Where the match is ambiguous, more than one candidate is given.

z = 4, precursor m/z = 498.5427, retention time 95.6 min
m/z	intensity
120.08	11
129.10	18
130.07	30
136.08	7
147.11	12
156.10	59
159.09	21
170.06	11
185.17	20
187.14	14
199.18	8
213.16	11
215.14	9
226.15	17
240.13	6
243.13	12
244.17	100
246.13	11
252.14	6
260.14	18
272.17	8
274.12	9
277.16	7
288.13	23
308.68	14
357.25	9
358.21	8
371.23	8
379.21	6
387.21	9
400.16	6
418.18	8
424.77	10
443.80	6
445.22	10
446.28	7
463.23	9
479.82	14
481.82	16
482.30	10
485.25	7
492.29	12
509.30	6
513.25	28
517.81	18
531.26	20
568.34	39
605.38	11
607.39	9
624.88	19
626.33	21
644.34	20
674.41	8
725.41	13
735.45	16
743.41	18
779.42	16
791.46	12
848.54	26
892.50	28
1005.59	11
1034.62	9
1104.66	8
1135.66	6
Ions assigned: {"y1-H2O": 129.10, "y1": 147.11, "Imm-W": 159.09, "internal LV-CO": 185.17, "internal IT-CO": 187.14, "internal LV": 213.16, "internal IT": 215.14, "y2-H2O": 226.15, "b2-H2O": 240.13, "y2": 244.17, "internal C(cam)I-CO": 246.13, "internal TW-CO": 260.14, "internal C(cam)I": 274.12, "internal TW": 288.13, "y3": 357.25, "internal IQH": 379.21, "internal C(cam)IL": 387.21, "b3-H2O": 400.16, "b3": 418.18, "y7++": 424.77, "internal IQHL": 492.29, "y8-NH3++": 509.30, "b4-H2O": 513.25, "y8++": 517.81, "b4": 531.26, "y9++": 568.34, "y5": 607.39, "y10++": 624.88, "b5-H2O": 626.33, "b5": 644.34, "y11++": 674.41, "b6-H2O": 725.41, "y6": 735.45, "b6": 743.41, "y7": 848.54, "y8": 1034.62, "y9": 1135.66}
Leading candidate: EKC(cam)ILVITWIQHLIPK
Assignment confidence: 99%
PTMs: carbamidomethylation on C3; Monoisotopic mass: 1990.1438 Da; Precursor mass error: -1.0 ppm; Bond coverage: 12 of 15; From protein: Proteasome activator complex subunit 2 (PSME2, Q9UL46); Residues: 116-131; Taxon: Homo sapiens; Observed mass: 1990.142 Da; Order taken from the database: E1-C3, H12-L13

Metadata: The material is from Homo sapiens. Sample conditions: extract: K-GG peptide immunoprecipitation; dose: 15 mg protein input. Cleaved with trypsin. Fragmentation was carried out by HCD.